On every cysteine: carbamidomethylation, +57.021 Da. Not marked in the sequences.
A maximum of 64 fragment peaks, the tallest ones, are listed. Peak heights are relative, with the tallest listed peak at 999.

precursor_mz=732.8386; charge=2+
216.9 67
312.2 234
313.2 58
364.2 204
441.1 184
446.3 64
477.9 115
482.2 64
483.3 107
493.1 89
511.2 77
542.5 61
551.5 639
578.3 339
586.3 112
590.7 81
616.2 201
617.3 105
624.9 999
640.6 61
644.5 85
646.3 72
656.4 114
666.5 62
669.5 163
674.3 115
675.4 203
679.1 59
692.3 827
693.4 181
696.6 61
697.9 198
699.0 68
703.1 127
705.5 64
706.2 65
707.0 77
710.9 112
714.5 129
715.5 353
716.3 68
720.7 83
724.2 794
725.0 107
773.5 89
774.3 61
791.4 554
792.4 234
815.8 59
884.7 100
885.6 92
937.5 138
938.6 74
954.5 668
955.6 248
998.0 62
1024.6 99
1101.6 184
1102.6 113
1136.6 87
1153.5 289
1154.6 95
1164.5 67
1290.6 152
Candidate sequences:
1) SEFFYVNHEHR [99%]
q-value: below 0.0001; Organism: Staphylococcus aureus; Observed mass: 1463.663 Da
Assigned peaks: y2 (312.2), b3 (364.2), y3 (441.1), y7 2+ (477.9), a4 (483.3), b4 (511.2), y8 2+ (551.5), y4 (578.3), y9 2+ (624.9), a5 (646.3), b5-H2O (656.4), b5 (674.3), y5-NH3 (675.4), y5 (692.3), y5 M+1 (693.4), parent-H2O 2+ (724.2), b6 (773.5), y6 (791.4), y6 M+1 (792.4), y7-NH3 (937.5), y7-NH3 M+1 (938.6), y7 (954.5), y7 M+1 (955.6), b8 (1024.6), y8 (1101.6), y8 M+1 (1102.6), b9 (1153.5), b9 M+1 (1154.6), b10 (1290.6)

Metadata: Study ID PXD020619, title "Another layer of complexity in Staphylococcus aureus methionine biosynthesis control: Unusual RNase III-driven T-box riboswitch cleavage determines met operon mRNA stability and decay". The sample originates from Staphylococcus aureus subsp. aureus str. Newman. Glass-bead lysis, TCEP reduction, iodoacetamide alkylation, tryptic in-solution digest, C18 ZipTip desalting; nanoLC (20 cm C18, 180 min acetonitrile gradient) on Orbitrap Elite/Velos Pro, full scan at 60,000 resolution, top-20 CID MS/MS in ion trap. Conditions of this sample: strain: Newman; material: cells; medium: chemically defined medium without methionine; treatment: methionine addition after methionine deprivation; dose: 10 mM methionine; time: 240 min after methionine addition; method: Orbitrap Elite, label-free. Protein cleavage by trypsin. Acquired with CID fragmentation. The fragment scans are low resolution (about ±0.5 m/z).